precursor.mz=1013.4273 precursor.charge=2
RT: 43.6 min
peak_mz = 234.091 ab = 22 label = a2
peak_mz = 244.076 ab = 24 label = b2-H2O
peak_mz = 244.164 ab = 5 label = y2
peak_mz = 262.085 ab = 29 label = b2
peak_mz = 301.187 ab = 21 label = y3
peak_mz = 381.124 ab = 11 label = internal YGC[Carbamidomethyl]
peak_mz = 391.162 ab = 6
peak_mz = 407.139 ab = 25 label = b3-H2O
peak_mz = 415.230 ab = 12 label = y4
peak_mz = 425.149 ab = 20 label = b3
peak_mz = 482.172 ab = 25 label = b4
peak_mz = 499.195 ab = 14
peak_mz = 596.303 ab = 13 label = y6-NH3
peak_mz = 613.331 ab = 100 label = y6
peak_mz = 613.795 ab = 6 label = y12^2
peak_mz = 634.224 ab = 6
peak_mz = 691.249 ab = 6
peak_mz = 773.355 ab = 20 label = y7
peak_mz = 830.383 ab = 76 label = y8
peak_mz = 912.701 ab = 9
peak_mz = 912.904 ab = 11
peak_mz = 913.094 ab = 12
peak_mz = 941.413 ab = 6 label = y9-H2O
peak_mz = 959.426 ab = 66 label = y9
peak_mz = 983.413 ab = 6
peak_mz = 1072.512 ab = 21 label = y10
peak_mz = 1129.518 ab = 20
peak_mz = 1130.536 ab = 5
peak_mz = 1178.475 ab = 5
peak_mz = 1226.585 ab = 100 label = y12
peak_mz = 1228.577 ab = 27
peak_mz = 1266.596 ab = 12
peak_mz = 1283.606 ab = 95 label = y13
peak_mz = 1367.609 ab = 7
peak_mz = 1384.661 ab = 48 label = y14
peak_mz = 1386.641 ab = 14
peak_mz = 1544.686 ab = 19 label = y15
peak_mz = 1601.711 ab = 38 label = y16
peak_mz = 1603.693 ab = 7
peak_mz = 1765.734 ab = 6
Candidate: C[Carbamidomethyl]TYGC[Carbamidomethyl]TGPGLEGC[Carbamidomethyl]PTNGPK
Estimated confidence: 99%
Mods: carbamidomethylation on C1, carbamidomethylation on C5 and carbamidomethylation on C13 | Molecular formula: C82H128N24O30S3 | Mass error: +0.5 ppm | Protein's organism: Homo sapiens

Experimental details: The sample was taken from Homo sapiens. Sample details: material: cells; genotype: EGFR Y998A; treatment: EGF; extract: EGFR immunoprecipitate; method: AP-MS, Q Exactive. Ion dissociation was performed by HCD.